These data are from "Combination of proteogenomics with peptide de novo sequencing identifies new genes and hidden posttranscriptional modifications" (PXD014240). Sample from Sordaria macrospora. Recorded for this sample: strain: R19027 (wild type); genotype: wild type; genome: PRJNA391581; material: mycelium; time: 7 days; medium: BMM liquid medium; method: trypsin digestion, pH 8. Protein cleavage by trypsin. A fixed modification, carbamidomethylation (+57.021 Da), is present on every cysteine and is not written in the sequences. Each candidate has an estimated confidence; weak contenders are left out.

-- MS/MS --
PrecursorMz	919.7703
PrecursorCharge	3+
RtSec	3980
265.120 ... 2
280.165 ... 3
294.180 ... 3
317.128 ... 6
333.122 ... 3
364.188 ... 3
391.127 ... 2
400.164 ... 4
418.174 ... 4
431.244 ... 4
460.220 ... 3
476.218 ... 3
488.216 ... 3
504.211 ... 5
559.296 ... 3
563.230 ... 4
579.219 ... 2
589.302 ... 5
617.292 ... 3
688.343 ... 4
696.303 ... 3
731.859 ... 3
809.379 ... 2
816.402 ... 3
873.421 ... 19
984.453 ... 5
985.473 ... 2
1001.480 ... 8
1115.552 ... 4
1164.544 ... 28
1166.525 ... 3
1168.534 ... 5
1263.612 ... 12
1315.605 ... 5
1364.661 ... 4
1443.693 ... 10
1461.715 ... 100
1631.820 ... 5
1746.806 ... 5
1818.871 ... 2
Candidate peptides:
#1 NAMTYVIM[+15.9949]ADGIPTVYQGQEQHFK: strong, 85%
#2 NAM[+15.9949]TYVIMADGIPTVYQGQEQHFK: very weak, 10%
Positional isomers that this scan does not fully resolve.
Formula: C122H185N31O38S2
Calculated monoisotopic mass: 2756.2938 Da
Mass error: -1.7 ppm
Bond coverage: 14 of 23
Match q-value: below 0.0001
Source protein: alpha-amylase (SMACR_03618, A0A8S9A1M9)
Position in protein: 337-360
Measured neutral mass: 2756.289 Da
Peak labels under the best match:
1461.715,y12
1164.544,y9
873.421,y7
1263.612,y10
1443.693,y12-18
1001.480,y8
317.128,b3
1631.820,y14
984.453,y8-17
589.302,internal-PTVYQ
1364.661,y11
563.230,b5-18
431.244,y3
400.164,b4-18
688.343,y5
418.174,b4
559.296,y4
816.402,y6
364.188,internal-TYV
294.180,y2
265.120,internal-TY
391.127,internal-M[+15.9949]ADG